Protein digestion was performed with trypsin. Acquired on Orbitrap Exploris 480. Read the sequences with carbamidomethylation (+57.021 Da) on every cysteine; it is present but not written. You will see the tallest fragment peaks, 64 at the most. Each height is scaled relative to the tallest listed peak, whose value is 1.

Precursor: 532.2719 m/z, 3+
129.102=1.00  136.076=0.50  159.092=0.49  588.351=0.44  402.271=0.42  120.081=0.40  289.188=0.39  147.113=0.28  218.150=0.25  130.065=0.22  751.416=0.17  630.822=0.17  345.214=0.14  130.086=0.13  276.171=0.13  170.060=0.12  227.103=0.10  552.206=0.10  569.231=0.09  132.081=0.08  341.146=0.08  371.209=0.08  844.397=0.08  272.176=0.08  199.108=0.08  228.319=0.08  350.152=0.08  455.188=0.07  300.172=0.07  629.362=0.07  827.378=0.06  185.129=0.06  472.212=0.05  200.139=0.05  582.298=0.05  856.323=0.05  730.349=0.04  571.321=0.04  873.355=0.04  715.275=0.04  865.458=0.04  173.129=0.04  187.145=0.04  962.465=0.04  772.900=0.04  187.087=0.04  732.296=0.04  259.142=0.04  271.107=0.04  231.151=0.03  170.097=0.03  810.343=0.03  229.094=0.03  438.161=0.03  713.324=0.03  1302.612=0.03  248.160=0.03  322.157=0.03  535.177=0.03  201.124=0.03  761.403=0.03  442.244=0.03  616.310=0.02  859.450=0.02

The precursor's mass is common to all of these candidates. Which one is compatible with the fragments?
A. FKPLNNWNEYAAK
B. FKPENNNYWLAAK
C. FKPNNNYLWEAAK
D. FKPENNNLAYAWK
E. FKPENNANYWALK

Candidate B, FKPENNNYWLAAK.

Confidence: 99%
Annotation: 120.081: F immonium, 129.102: y1-H2O, 130.086: y1-NH3, 136.076: Y immonium, 147.113: y1, 159.092: W immonium, 185.129: LA internal, 199.108: PE-CO internal, 200.139: y2-H2O, 201.124: y2-NH3, 218.150: y2, 227.103: PE internal, 229.094: NN internal, 259.142: b2-NH3, 272.176: WL-CO internal, 276.171: b2, 289.188: y3, 300.172: WL internal, 322.157: YW-CO internal, 341.146: PEN internal, 350.152: YW internal, 371.209: WLA internal, 402.271: y4, 442.244: WLAA internal, 455.188: PENN internal, 569.231: PENNN internal, 571.321: y5-NH3, 588.351: y5, 616.310: b5, 713.324: b6-NH3, 730.349: b6, 732.296: PENNNY internal, 751.416: y6, 844.397: b7, 865.458: y7, 1302.612: y11-NH3